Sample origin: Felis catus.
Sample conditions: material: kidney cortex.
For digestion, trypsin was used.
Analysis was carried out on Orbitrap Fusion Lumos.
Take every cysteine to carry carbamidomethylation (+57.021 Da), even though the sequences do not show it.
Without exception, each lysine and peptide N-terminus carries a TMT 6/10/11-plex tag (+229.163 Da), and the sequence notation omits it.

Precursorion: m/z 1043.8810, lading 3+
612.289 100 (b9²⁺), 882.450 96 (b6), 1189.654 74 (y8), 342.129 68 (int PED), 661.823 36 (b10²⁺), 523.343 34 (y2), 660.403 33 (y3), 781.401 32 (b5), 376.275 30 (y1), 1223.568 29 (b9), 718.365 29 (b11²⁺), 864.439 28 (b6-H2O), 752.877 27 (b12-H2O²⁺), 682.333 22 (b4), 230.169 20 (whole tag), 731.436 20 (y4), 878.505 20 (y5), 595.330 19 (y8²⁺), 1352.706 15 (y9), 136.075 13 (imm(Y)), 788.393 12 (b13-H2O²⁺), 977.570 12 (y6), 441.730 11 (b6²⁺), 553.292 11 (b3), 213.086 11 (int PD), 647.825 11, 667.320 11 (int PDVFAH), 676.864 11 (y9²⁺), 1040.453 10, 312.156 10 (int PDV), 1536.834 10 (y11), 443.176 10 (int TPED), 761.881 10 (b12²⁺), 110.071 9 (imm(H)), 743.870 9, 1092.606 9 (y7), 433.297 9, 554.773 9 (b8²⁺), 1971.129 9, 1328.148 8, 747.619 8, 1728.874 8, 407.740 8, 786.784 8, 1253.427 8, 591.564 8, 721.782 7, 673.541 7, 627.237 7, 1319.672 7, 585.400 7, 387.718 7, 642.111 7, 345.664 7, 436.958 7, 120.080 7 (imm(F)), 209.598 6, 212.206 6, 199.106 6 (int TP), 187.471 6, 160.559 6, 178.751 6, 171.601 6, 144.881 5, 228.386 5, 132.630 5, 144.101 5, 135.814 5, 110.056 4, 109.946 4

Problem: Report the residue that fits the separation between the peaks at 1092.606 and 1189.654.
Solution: The interval measures 97.048 and matches proline (P), residue mass 97.053.

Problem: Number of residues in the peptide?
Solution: Number of residues: 24.

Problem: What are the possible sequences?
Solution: HGEEVTPEDVLSAAIYPDVFAHFK
P(correct): 0.99
Other possibilities: none close

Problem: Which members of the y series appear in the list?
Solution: y1, y2, y3, y4, y5, y6, y7, y8, y9 and y11.

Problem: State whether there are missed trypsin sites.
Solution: No missed cleavages.

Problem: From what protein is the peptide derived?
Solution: pyruvate carboxylase (PC, A0ABI8ASF2), residues 1063 to 1086.